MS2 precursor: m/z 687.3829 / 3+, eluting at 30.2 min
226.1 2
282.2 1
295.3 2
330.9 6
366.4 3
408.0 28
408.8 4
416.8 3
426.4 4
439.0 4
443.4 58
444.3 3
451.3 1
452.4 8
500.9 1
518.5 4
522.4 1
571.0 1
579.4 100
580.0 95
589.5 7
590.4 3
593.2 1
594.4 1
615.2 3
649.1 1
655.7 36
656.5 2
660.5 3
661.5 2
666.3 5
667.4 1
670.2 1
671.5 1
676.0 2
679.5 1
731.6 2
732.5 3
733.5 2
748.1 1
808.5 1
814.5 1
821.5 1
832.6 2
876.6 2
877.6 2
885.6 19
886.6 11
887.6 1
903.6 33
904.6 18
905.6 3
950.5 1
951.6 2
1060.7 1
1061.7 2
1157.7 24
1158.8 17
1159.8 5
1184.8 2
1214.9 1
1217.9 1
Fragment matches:
426.4 → y4
876.6 → y9
439.0 → y9++
1157.7 → y12 +PPS
579.4 → y12++
615.2 → y13++ +A
518.5 → b3 +(+304.21)-AAA
589.5 → b4 +A
660.5 → b5 +A
330.9 → b5++
366.4 → b6++ +A
832.6 → b7 +T
416.8 → b7++
903.6 → b8 +A
452.4 → b8++
408.0 → b7-H2O++
885.6 → b8-H2O
590.4 → b4 M+1
661.5 → b5 M+1
886.6 → b8-H2O M+1
904.6 → b8 M+1
1158.8 → y12 M+1
Candidate peptides: {"(+304.21)-AAAAAATAPPSPGPAQPGPR": "90%"}
Modified residues: a TMTpro tag on the N-terminus | Precursor mass error: +6.5 ppm | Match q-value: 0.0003 | From protein: Sterile alpha motif domain-containing protein 1 (SAMD1, Q6SPF0) | Precursor neutral mass: 2059.127 Da

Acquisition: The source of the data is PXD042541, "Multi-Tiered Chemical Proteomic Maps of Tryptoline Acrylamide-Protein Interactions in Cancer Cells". Species sampled: Homo sapiens. Human cancer cells treated with alkynylated stereoprobes; labelled proteins enriched and analysed by multiplexed chemoproteomic LC-MS/MS on Orbitrap Fusion/Eclipse. Conditions of this sample: strain: Ramos; material: cells. Digested with trypsin. Method used for fragmentation: CID. MS2 resolution: low (0.5 m/z tolerance).